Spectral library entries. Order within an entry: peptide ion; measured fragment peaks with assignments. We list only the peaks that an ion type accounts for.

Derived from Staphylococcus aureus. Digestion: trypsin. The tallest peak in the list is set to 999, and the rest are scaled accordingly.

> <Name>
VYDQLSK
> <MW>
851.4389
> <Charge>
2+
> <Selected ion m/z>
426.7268
ProductMz | intensity | Annotation
72.082 | 999 | immonium V
136.076 | 483 | immonium Y
235.145 | 343 | a2
590.316 | 209 | y5
129.103 | 185 | y1-H2O
753.379 | 128 | y6
234.145 | 119 | y2
244.093 | 108 | DQ internal
347.229 | 80 | y3
407.156 | 78 | YDQ internal
86.097 | 77 | immonium L/I
101.071 | 52 | immonium Q
84.081 | 51 | immonium K-NH3
147.113 | 50 | y1
475.288 | 49 | y4
216.135 | 46 | y2-H2O
263.140 | 33 | b2
458.264 | 32 | y4-NH3
357.176 | 30 | DQL internal
130.086 | 23 | y1-NH3
457.278 | 23 | y4-H2O
60.045 | 21 | immonium S
279.098 | 20 | YD internal
84.045 | 19 | immonium Q-NH3
242.151 | 17 | QL internal
520.243 | 16 | YDQL internal
377.193 | 13 | y6++
214.155 | 11 | QL-CO internal
Confidence: almost certain

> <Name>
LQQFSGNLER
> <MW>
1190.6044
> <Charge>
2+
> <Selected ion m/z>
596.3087
ProductMz | intensity | Annotation
86.097 | 999 | immonium L/I
950.470 | 508 | y8
822.405 | 383 | y7
242.150 | 347 | b2
675.342 | 282 | y6
175.120 | 179 | y1
588.311 | 131 | y5
530.767 | 128 | y9-H2O++
225.124 | 120 | b2-NH3
370.209 | 117 | b3
120.081 | 106 | immonium F
87.056 | 103 | immonium N
84.045 | 90 | immonium E-H2O
338.179 | 80 | y6++
Confidence: almost certain

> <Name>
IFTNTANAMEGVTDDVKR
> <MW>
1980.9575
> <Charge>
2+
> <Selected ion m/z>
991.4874
ProductMz | intensity | Annotation
1149.550 | 999 | y10
1220.601 | 915 | y11
1334.641 | 914 | y12
1018.520 | 833 | y9
1405.673 | 832 | y13
889.478 | 786 | y8
982.970 | 574 | p-NH3++
261.160 | 458 | b2
861.415 | 403 | y16++
233.165 | 348 | a2
733.383 | 339 | y6
362.206 | 328 | b3
317.144 | 308 | TNT internal
517.312 | 304 | y4
1721.819 | 293 | y16
175.119 | 274 | y1
402.284 | 249 | y3
Confidence: almost certain